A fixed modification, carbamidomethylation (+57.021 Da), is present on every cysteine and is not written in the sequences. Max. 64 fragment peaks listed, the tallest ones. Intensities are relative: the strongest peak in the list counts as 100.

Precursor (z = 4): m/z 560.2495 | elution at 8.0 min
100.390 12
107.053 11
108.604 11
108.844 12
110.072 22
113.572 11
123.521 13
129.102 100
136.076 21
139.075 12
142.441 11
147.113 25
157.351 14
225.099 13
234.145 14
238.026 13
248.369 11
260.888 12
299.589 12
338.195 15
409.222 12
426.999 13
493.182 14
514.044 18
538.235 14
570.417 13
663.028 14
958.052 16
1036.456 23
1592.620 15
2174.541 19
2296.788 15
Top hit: KDEAGSSGAGDNLADEDTRDSK (prob. 0.60); something unlisted (prob. 0.40)
Peaks accounted for: 147.11 -> y1, 234.15 -> y2, 1036.46 -> y9, 129.10 -> y1-H2O

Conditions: The sample comes from Mus musculus. Experimental condition: fraction: SAX fraction pH 3. Digestion: trypsin. Frag. method: HCD.